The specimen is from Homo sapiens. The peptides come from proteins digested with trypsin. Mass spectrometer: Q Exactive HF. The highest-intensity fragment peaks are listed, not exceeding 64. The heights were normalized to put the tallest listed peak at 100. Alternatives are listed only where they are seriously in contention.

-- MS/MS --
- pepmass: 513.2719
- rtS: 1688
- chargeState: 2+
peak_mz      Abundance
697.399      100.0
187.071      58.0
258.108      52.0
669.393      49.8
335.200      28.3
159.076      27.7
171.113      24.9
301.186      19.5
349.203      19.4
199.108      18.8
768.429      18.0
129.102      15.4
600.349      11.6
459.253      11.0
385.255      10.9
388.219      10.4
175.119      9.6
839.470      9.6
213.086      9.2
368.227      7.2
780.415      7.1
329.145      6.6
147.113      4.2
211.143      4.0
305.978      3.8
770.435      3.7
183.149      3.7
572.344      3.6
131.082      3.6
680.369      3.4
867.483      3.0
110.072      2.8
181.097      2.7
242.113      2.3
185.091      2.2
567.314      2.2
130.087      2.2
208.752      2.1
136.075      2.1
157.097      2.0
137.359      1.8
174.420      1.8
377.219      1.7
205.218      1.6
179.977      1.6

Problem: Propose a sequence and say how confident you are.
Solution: DAAAPSQPLR [99%]

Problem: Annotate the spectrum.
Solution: int(PS-CO) (157.097); a2 (159.076); y1 (175.119); int(PL-CO) (183.149); int(PS) (185.091); b2 (187.071); int(PL) (211.143); b3 (258.108); b4 (329.145); y6++ (349.203); y3-NH3 (368.227); y3 (385.255); y5 (600.349); y6-NH3 (680.369); y6 (697.399); y7 (768.429); y8 (839.470)

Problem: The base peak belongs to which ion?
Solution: m/z 697.399 represents y6, namely the last 6 residues (PSQPLR), charge 1+.

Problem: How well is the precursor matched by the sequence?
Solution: That is an error of -0.9 ppm, since the calculated m/z is 513.2724.